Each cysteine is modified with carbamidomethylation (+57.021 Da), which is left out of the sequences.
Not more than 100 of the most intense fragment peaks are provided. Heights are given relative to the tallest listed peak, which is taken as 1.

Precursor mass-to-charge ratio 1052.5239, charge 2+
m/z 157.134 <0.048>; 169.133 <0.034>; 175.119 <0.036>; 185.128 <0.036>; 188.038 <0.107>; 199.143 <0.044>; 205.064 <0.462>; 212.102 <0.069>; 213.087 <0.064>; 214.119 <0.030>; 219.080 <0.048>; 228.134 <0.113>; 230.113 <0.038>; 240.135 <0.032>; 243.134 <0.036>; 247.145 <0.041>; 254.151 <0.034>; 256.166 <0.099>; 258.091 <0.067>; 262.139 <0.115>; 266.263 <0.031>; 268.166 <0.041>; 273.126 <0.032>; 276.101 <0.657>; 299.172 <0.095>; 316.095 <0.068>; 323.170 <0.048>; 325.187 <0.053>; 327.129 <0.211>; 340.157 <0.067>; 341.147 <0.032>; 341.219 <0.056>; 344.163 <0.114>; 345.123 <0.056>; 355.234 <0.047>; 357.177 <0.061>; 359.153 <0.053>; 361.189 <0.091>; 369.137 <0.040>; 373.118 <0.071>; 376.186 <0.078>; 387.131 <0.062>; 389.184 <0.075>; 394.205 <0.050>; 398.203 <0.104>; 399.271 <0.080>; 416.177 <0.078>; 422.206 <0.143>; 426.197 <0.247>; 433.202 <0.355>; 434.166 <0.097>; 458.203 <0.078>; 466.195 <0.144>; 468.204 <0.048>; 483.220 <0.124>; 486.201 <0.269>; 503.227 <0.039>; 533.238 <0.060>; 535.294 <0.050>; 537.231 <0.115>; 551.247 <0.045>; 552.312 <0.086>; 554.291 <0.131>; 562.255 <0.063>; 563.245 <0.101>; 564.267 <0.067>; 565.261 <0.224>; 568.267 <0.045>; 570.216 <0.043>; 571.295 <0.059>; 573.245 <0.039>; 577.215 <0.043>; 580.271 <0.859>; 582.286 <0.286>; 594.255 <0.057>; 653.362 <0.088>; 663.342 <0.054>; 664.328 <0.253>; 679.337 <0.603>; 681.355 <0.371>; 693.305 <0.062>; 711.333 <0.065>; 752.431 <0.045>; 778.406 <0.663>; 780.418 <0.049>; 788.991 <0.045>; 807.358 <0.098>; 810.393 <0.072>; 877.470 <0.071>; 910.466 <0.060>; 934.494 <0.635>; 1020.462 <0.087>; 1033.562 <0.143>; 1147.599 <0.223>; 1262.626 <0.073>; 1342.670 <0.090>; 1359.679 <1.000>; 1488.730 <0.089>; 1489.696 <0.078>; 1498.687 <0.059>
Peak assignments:
| m/z | ion |
|---|---|
| 262.139 | y2 |
| 376.186 | y3 |
| 433.202 | y4 |
| 580.271 | y5 |
| 679.337 | y6 |
| 778.406 | y7 |
| 877.470 | y8 |
| 934.494 | y9 |
| 1033.562 | y10 |
| 1147.599 | y11 |
| 1262.626 | y12 |
| 1359.679 | y13 |
| 1488.730 | y14 |
| 205.064 | b2 |
| 276.101 | b3 |
| 389.184 | b4 |
| 503.227 | b5 |
| 359.153 | y3-NH3 |
| 416.177 | y4-NH3 |
| 562.255 | y5-H2O |
| 563.245 | y5-NH3 |
| 1342.670 | y13-NH3 |
| 212.102 | b3-CH4SO |
| 258.091 | b3-H2O |
| 325.187 | b4-CH4SO |
| 486.201 | b5-NH3 |
| 552.312 | b6-CH4SO |
| 681.355 | b7-CH4SO |
| 361.189 | a4 |
| 157.134 | internal-AL-CO |
| 185.128 | internal-AL |
| 199.143 | internal-VV |
| 213.087 | internal-PD |
| 214.119 | internal-NV |
| 219.080 | internal-M[Oxidation]A |
| 228.134 | internal-LN |
| 243.134 | internal-LE |
| 247.145 | internal-VF |
| 256.166 | internal-VGV |
| 299.172 | internal-ALN |
| 327.129 | internal-PDN |
| 341.219 | internal-LNL |
| 355.234 | internal-VGVV |
| 357.177 | internal-NLE |
| 426.197 | internal-PDNV |
| 434.166 | internal-FGND |
| 483.220 | internal-PDNVG |
| 582.286 | internal-PDNVGV |
Proposed peptide: GM[Oxidation]ALNLEPDNVGVVVFGNDK
Posterior probability: 0.99
Modified residues: oxidation on M2 | Chemical formula: C91H146N24O31S | Monoisotopic mass: 2103.0307 Da | Mass error: +1.2 ppm | Intensity explained: 72% | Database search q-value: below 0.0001 | Precursor neutral mass: 2103.033 Da | Order not fixed by the main ion series: G1-M2, D19-K20

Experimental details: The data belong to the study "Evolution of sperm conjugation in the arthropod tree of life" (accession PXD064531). Sample conditions: organism: Cuerna striata; material: spermatostyles (pooled from several males); extract: SDS-PAGE gel slice, in-gel tryptic digest; fraction: gel slice 2. The proteins had been digested by trypsin. Data acquired on Orbitrap Fusion Lumos.